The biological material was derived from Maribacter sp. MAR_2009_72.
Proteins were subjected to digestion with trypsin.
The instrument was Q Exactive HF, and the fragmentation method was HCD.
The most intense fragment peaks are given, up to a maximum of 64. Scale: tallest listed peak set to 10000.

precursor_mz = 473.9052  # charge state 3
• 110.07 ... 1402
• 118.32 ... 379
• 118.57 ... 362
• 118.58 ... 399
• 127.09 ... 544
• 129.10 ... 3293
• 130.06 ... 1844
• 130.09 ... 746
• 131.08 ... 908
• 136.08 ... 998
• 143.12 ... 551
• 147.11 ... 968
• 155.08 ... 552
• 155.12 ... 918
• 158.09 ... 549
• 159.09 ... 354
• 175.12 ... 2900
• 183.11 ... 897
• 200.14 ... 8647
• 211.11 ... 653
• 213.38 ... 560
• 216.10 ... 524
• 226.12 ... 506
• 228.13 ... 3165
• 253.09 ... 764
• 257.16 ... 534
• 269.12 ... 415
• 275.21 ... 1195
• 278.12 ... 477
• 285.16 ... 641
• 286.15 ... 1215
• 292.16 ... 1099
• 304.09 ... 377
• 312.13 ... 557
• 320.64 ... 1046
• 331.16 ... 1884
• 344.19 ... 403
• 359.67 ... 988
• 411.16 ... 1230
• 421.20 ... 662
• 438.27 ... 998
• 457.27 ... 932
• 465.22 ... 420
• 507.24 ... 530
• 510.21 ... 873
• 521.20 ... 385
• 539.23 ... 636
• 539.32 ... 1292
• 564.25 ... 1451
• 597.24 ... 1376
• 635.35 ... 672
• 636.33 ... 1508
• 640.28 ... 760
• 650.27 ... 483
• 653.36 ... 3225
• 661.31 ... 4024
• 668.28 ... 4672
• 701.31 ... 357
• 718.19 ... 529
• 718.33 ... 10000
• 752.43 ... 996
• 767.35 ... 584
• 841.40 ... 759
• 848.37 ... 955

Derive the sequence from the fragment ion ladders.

At charge 3+, a precursor m/z of 473.9052 gives a neutral mass of 1418.694 Da.

The y series goes from the C-terminus, and its starting value is water plus a proton (19.018):
y1 147.11: +128.09 = K
y2 275.21: +128.10 = K
y3 438.27: +163.06 = Y
y4 539.32: +101.05 = T
y5 653.36: +114.04 = N
y6 752.43: +99.07 = V
The gap from the last y ion to the whole peptide (MH+) is 667.27, which corresponds to a gap (residues unknown)

b ions: N-terminus first, starting mass one proton (1.007):
b? 411.16: +410.15 = a gap (residues unknown)
b? 597.24: +186.08 = W
b? 668.28: +71.04 = A
b? 767.35: +99.07 = V

The steps fix [410.15]WAVNTYKK, where a mass stands for residues that they leave open.

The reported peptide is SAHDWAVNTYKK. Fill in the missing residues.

410.15 = SAHD (calculated 410.155)
Peptide mass: 1418.694 Da (calculated).

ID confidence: almost certain
Assigned peaks:
m/z 110.07: H immonium
m/z 129.10: y1-H2O
m/z 130.09: y1-NH3
m/z 131.08: a2
m/z 136.08: Y immonium
m/z 147.11: y1
m/z 159.09: W immonium
m/z 275.21: y2
m/z 278.12: b3-H2O
m/z 285.16: int AVN
m/z 411.16: b4
m/z 438.27: y3
m/z 510.21: int AHDW
m/z 539.32: y4
m/z 564.25: b10-H2O^2+
m/z 597.24: b5
m/z 635.35: y5-H2O
m/z 636.33: y5-NH3
m/z 640.28: a6
m/z 650.27: b6-H2O
m/z 653.36: y5
m/z 668.28: b6
m/z 752.43: y6
m/z 767.35: b7